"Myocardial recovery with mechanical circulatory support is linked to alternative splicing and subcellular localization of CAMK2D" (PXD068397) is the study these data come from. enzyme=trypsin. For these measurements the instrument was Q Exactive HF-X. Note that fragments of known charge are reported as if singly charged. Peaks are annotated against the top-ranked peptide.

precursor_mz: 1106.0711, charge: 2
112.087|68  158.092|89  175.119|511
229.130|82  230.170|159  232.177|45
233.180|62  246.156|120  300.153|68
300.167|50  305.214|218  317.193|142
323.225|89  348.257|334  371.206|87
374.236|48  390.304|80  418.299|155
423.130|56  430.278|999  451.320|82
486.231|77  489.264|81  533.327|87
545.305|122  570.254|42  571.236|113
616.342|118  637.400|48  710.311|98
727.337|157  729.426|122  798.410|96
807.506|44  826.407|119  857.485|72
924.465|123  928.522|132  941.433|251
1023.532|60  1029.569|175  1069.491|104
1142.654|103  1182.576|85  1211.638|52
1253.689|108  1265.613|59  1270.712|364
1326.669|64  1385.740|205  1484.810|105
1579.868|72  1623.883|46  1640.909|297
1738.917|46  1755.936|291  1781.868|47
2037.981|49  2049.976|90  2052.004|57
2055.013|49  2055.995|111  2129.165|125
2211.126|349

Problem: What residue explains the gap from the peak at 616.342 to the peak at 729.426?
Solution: The separation is 113.084, consistent with leucine or isoleucine (L/I) at residue mass 113.084.

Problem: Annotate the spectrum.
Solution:
y1	175.12
y2	246.16
y3	317.19
y4	430.28
y5	545.31
y6	616.34
y7	729.43
y8	857.49
y9	928.52
y10	1029.57
y11	1142.65
y12	1270.71
y13	1385.74
y14	1484.81
y15	1640.91
y16	1755.94
b2	571.24
b3	727.34
b4	826.41
b5	941.43
b6	1069.49
b7	1182.58
b11²⁺	798.41
b13	1781.87
y1-NH3	158.09
y2-NH3	229.13
y3-NH3	300.17
y12-NH3	1253.69
y15-NH3	1623.88
y16-NH3	1738.92
b3-NH3	710.31
b8-H2O	1265.61
precursor	2211.13
int DRV	371.21
int DRVD	486.23
immonium R-NH3	112.09
intact tag	305.21

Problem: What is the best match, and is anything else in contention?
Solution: [TMTpro]-C[Trioxidation]DRVDQLTAQLADLAAR
Confidence: fairly confident, 90%